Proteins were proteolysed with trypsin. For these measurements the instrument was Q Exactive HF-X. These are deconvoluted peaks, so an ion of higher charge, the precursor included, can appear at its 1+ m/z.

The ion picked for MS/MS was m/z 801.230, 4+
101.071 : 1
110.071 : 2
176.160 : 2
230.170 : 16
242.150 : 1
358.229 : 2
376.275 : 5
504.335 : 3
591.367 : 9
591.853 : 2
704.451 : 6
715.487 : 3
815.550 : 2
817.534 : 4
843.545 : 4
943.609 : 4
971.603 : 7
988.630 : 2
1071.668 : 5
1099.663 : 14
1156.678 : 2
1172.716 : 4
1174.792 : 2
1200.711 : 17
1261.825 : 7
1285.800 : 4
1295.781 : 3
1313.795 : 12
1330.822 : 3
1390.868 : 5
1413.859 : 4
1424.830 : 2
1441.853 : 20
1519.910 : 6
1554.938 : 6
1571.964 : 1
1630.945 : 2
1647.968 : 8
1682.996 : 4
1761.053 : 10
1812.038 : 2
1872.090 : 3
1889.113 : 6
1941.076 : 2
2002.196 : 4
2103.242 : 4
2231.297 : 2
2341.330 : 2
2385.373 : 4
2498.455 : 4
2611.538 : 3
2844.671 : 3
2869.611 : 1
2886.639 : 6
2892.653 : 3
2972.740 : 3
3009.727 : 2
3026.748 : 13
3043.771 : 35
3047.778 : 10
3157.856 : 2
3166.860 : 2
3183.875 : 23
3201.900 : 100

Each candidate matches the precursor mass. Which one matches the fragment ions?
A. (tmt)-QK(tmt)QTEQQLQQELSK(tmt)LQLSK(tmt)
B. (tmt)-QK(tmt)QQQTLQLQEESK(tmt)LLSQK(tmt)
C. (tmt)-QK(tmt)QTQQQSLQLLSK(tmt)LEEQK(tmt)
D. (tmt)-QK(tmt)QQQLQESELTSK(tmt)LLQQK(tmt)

B
The matched b and y ions number 12 for A, 31 for B, 8 for C and 10 for D.

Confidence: 99%
Assignments:
ion	m/z
imm(Q)	101.071
tag ion	230.170
internal LQ	242.150
b1	358.229
y1	376.275
y2	504.335
y3	591.367
b6-H2O 2+	591.853
y4	704.451
b2	715.487
a3	815.550
y5	817.534
b3	843.545
a4	943.609
b4	971.603
a5	1071.668
b5	1099.663
a6	1172.716
y6	1174.792
b6	1200.711
y7	1261.825
a7	1285.800
b7-H2O	1295.781
b7	1313.795
y8	1390.868
a8	1413.859
b8-NH3	1424.830
b8	1441.853
y9	1519.910
b9	1554.938
y10-NH3	1630.945
y10	1647.968
b10	1682.996
y11	1761.053
b11	1812.038
y12-NH3	1872.090
y12	1889.113
b12	1941.076
y13	2002.196
y14	2103.242
y15	2231.297
y16-H2O	2341.330
b14	2385.373
b15	2498.455
b16	2611.538
y18	2844.671
precursor	3201.900